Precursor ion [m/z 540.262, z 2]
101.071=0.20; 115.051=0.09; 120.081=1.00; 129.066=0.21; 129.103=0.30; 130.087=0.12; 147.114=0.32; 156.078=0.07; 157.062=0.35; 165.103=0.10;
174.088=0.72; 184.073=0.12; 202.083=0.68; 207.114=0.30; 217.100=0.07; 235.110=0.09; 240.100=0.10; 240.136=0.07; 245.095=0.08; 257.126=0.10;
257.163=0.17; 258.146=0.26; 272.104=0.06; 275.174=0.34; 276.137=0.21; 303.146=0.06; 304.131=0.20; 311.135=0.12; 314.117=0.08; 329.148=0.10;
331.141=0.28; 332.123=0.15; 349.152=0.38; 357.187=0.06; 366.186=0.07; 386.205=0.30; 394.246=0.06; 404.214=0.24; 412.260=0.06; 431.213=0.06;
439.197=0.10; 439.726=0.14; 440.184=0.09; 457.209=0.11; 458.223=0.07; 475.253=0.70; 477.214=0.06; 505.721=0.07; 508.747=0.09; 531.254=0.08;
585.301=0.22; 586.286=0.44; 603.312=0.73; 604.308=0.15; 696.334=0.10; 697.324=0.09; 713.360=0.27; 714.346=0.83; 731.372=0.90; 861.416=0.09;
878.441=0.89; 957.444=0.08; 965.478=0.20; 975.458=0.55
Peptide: NSFQQAEQK
Match confidence: very strong
Modifications: none | Molecular formula: C45H70N14O17 | Monoisotopic mass: 1078.5043 Da | Backbone bonds with an ion: 8 of 8 | Protein: Flagellar protein FliS (DEACI_2057, A0A8S0X1J3) | Species: Acididesulfobacillus acetoxydans | Order not shown by the fragments: none
Ion assignments: Imm-Q (101.071), Imm-F (120.081), y1-H2O (129.103), y1-NH3 (130.087), y1 (147.114), a2 (174.088), b2-H2O (184.073), b2 (202.083), int(SF-CO) (207.114), int(SF-H2O) (217.100), int(SF) (235.110), int(QQ) (257.126), y2-H2O (257.163), y2-NH3 (258.146), y2 (275.174), int(FQ) (276.137), int(QAE-H2O) (311.135), int(QAE) (329.148), b3-H2O (331.141), b3-NH3 (332.123), b3 (349.152), y6-H2O++ (357.187), y6++ (366.186), y3-H2O (386.205), y3 (404.214), y7-NH3++ (431.213), y7++ (439.726), int(QQAE) (457.209), y4-NH3 (458.223), y4 (475.253), b4 (477.214), precursor-H2O++ (531.254), y5-H2O (585.301), y5-NH3 (586.286), y5 (603.312), y6-H2O (713.360), y6-NH3 (714.346), y6 (731.372), y7-NH3 (861.416), y7 (878.441), y8 (965.478)

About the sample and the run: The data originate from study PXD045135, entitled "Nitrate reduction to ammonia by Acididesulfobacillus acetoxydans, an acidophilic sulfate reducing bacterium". The analysed material came from Acididesulfobacillus acetoxydans. Experimental condition: strain: DSM 29876; material: cells; medium: anoxic basal medium with glycerol and yeast extract; time: mid-exponential phase; treatment: nitrate as electron acceptor (20 mM nitrate). Protein digestion was performed with trypsin. Instrument: Orbitrap Exploris 480 (fragmentation by HCD).